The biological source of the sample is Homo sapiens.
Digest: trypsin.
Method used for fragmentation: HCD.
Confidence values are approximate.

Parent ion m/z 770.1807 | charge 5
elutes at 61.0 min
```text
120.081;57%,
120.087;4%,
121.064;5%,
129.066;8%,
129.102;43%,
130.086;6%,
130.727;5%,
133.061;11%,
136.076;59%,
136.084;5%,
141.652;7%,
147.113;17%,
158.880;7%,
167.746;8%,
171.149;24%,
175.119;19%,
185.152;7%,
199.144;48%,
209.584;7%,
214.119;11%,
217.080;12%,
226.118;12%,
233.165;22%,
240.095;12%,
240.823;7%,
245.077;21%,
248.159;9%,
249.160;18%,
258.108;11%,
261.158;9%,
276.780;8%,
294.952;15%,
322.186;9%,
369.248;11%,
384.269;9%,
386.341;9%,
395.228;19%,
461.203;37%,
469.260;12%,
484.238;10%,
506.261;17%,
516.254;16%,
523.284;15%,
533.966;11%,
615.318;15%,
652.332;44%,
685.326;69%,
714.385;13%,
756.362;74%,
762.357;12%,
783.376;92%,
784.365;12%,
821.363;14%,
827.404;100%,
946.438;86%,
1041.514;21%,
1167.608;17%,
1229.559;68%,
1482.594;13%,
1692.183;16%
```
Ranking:
1) KYLKPSGN[+0.9840]MFPTIGDVHLAPFTDEQLYMEQFTK | 85%
Mods: deamidation on N8
Chemical formula: C177H264N40O52S2
Matched intensity: 41%
Backbone bonds with an ion: 8 of 32
Species: Homo sapiens
Observed mass: 3845.867 Da
Peaks accounted for: 147.113 (y1), 248.159 (y2), 395.228 (y3), 523.284 (y4), 652.332 (y5), 783.376 (y6), 946.438 (y7), 1167.608 (b10), 129.102 (y1-H2O), 130.086 (y1-NH3), 506.261 (y4-NH3), 1041.514 (y8-H2O), 322.186 (HLA internal), 461.203 (PFTD internal), 484.238 (PTIGD internal), 120.081 (immonium F), 136.076 (immonium Y)